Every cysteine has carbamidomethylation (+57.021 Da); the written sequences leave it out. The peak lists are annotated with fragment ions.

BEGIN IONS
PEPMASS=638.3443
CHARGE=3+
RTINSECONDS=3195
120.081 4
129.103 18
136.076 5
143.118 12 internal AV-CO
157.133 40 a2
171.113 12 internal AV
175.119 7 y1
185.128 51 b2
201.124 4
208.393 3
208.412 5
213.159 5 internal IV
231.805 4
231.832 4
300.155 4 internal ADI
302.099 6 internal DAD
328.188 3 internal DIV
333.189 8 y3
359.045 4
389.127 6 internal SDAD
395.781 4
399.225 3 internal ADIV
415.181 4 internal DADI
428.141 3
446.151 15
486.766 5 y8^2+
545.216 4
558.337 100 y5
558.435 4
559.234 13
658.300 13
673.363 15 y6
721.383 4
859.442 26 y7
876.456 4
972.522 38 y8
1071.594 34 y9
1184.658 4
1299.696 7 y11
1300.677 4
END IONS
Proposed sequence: IAVGSDADIVIWDPKGTR
Confidence: 0.99
Modifications: none; Monoisotopic mass: 1912.0054 Da; Error: +2.9 ppm; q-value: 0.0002; Protein match: Dihydropyrimidinase (DPYS, Q14117); Position in protein: 395-412; Taxon: Homo sapiens; Neutral mass: 1912.011 Da; Residues whose order the peaks leave open: I1-A2, V3-A7, D8-I9, P14-K15, G16-T17

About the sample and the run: Sample species: Homo sapiens. Biopsies homogenised in RIPA with inhibitors; pools of five per outcome separated by SDS-PAGE, lanes cut into horizontal slices, in-gel reduction, alkylation and trypsin digestion; nano-UHPLC-MS/MS on Q Exactive HF, label-free. Sample details: run type: fraction series; material: kidney cortex biopsy, pooled; fraction: gel slice 12. The enzyme used for digestion was trypsin. Tandem mass spectra were obtained on Q Exactive HF.